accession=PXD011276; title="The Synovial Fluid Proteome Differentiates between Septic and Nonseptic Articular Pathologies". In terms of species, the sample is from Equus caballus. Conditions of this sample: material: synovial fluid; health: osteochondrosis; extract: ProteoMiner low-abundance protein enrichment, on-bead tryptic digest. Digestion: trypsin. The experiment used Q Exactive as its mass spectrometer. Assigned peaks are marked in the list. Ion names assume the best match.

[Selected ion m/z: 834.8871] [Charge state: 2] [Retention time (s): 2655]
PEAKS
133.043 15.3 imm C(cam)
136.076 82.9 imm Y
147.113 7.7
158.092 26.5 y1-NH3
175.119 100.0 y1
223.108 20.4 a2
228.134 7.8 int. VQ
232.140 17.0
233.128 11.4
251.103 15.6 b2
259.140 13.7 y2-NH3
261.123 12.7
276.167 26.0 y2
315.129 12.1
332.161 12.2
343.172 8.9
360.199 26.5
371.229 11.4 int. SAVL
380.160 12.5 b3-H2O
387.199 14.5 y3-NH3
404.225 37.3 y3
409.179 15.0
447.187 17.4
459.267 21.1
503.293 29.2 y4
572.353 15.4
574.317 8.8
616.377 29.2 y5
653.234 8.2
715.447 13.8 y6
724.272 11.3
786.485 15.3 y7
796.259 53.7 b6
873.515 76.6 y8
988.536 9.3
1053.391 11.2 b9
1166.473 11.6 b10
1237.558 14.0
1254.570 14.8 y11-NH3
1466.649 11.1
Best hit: YSFC(+57.02)TDSAVLVQTR with a sodium ion in place of a proton (+21.982 Da); the site is not settled (fairly high)
Observed mass: 1667.760 Da